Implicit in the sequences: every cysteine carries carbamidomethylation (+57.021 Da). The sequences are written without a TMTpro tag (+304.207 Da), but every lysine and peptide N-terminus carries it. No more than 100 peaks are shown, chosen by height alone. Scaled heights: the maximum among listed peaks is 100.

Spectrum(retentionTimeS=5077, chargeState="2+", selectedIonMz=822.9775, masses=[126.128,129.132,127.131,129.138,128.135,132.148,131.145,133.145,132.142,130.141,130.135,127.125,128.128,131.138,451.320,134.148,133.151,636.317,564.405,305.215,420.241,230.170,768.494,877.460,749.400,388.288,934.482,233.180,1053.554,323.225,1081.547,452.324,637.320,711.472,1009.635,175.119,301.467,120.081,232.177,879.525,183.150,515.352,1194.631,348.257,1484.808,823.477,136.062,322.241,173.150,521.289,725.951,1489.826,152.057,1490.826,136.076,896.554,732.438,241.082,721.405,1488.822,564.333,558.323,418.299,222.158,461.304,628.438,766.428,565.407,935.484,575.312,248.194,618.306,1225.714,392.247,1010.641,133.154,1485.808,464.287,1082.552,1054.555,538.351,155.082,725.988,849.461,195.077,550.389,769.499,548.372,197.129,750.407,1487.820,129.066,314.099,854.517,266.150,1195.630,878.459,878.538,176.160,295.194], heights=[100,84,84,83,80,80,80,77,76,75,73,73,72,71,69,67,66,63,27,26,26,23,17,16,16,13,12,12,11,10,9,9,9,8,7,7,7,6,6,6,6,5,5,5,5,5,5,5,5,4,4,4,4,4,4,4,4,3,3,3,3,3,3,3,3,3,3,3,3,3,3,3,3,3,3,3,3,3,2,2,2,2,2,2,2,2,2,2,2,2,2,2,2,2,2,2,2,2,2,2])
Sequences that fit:
1. DTDIQGFLK - firm, 99%
Modified residues: only the fixed ones
Calculated monoisotopic mass: 1643.9380 Da
Precursor mass error: +1.5 ppm
Bond coverage: 8 of 8
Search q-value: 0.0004
Source protein: Nuclear pore complex protein Nup93 (Nup93, Q8BJ71)
Precursor neutral mass: 1643.940 Da
Residues whose order the peaks leave open: none
Fragment ions: 120.081 -> immonium F | 126.128 -> reporter ion | 127.125 -> reporter ion | 127.131 -> reporter ion | 128.128 -> reporter ion | 128.135 -> reporter ion | 129.132 -> reporter ion | 129.138 -> reporter ion | 130.135 -> reporter ion | 130.141 -> reporter ion | 131.138 -> reporter ion | 131.145 -> reporter ion | 132.142 -> reporter ion | 132.148 -> reporter ion | 133.145 -> reporter ion | 133.151 -> reporter ion | 133.154 -> reporter ion | 134.148 -> reporter ion | 305.215 -> intact tag | 392.247 -> a1 | 420.241 -> b1 | 451.320 -> y1 | 452.324 -> y1 M+1 | 521.289 -> b2 | 564.405 -> y2 | 565.407 -> y2 M+1 | 618.306 -> b3-H2O | 636.317 -> b3 | 637.320 -> b3 M+1 | 711.472 -> y3 | 721.405 -> a4 | 749.400 -> b4 | 750.407 -> b4 M+1 | 768.494 -> y4 | 769.499 -> y4 M+1 | 849.461 -> a5 | 877.460 -> b5 | 878.459 -> b5 M+1 | 879.525 -> y5-NH3 | 896.554 -> y5 | 934.482 -> b6 | 935.484 -> b6 M+1 | 1009.635 -> y6 | 1010.641 -> y6 M+1 | 1053.554 -> a7 | 1054.555 -> a7 M+1 | 1081.547 -> b7 | 1082.552 -> b7 M+1 | 1194.631 -> b8 | 1195.630 -> b8 M+1 | 1225.714 -> y8

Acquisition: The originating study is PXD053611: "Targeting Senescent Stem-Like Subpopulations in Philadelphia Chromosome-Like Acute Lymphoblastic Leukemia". Sample: Mus musculus. Conditions of this sample: run type: fraction series; material: leukemia cells from xenograft; health: CRLF2-rearranged Ph-like B-cell acute lymphoblastic leukemia; treatment: ruxolitinib in vivo; extract: TiO2 phosphopeptide enrichment; mixed channels: ruxolitinib 0, 3, 7, 28, 56 days in two xenograft models; fraction: 12. Digestion enzyme: trypsin. MS instrument: Q Exactive HF | fragmentation: HCD.